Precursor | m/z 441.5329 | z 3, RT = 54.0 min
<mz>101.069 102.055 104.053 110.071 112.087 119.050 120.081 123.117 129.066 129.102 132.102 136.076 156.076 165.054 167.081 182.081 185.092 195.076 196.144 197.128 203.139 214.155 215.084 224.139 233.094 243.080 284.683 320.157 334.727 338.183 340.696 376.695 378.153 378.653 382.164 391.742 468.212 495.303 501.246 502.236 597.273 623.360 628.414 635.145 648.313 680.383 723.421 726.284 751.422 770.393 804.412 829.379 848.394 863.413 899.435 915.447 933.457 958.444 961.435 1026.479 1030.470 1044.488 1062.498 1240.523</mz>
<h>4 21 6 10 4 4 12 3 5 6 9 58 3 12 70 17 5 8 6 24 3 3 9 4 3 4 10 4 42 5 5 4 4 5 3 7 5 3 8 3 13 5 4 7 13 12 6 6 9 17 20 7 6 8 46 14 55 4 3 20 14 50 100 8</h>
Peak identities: 102.055 -> a1, 104.053 -> imm. M, 112.087 -> imm. R-NH3, 120.081 -> imm. F, 136.076 -> imm. Y, 182.081 -> y1, 233.094 -> a2, 243.080 -> b2-H2O, 338.183 -> y2, 501.246 -> y3, 597.273 -> y8²⁺, 648.313 -> y4, 804.412 -> y5, 915.447 -> y6-H2O, 933.457 -> y6, 1044.488 -> y7-H2O, 1062.498 -> y7
What it could be:
1. EMEERFYRY	99%
Modifications: none; Chemical formula: C59H83N15O18S; Calculated mass: 1321.5761 Da; Explained intensity: 46%; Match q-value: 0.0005; Protein match: Chromodomain-helicase-DNA-binding protein 4 (CHD4, Q14839); Location: 607-615; Species: Homo sapiens; Neutral mass: 1321.577 Da
Probable co-eluting peptide: RPAGLQGAL/2 at m/z 441.76, with 132.102 -> y1, 203.139 -> y2, 495.303 -> b5, 623.360 -> b6, 680.383 -> b7, 751.422 -> b8

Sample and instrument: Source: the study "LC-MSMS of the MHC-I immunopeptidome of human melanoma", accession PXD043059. Organism(s): Homo sapiens. Experimental condition: extract: MHC class I immunoprecipitated peptides. Digestion enzyme: none used. The instrument used was orbitrap.